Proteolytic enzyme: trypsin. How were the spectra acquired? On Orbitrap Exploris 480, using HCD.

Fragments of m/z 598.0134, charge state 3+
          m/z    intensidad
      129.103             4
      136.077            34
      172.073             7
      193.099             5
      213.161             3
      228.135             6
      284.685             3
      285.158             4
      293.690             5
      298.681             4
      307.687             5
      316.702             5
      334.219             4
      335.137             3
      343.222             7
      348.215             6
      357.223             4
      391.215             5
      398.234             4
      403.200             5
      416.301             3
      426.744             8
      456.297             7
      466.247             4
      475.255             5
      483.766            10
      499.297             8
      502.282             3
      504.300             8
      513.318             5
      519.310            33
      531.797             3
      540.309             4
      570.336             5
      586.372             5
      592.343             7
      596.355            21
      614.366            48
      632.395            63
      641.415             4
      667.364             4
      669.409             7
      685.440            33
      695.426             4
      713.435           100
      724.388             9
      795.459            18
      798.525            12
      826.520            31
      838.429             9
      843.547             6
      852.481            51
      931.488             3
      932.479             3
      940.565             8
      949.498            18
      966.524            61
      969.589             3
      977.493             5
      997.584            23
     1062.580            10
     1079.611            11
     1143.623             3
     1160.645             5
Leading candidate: SRLVGTVLNGYLCLRK
Probability: 0.99
Next best: -
PTMs: none
Error: -0.3 ppm
Backbone bonds with an ion: 11 of 15
Precursor neutral mass: 1791.018 Da
Residues whose order the peaks leave open: S1-L3, L14-K16
Peak identities:
m/z 416.30: y3
m/z 519.31: y4
m/z 632.40: y5
m/z 316.70: y5^2
m/z 795.46: y6
m/z 398.23: y6^2
m/z 852.48: y7
m/z 426.74: y7^2
m/z 966.52: y8
m/z 483.77: y8^2
m/z 1079.61: y9
m/z 540.31: y9^2
m/z 357.22: b3
m/z 456.30: b4
m/z 513.32: b5
m/z 614.37: b6
m/z 307.69: b6^2
m/z 713.44: b7
m/z 826.52: b8
m/z 940.57: b9
m/z 997.58: b10
m/z 499.30: b10^2
m/z 1160.65: b11
m/z 129.10: y1-H2O
m/z 502.28: y4-NH3
m/z 949.50: y8-NH3
m/z 475.26: y8-NH3^2
m/z 1062.58: y9-NH3
m/z 531.80: y9-NH3^2
m/z 596.36: b6-H2O
m/z 298.68: b6-H2O^2
m/z 695.43: b7-H2O
m/z 348.22: b7-H2O^2
m/z 1143.62: b11-NH3
m/z 586.37: a6
m/z 685.44: a7
m/z 798.53: a8
m/z 969.59: a10
m/z 592.34: precursor-NH3^3
m/z 172.07: internal-NG
m/z 213.16: internal-LV
m/z 228.14: internal-LN
m/z 285.16: internal-LNG
m/z 335.14: internal-NGY
m/z 136.08: Imm-Y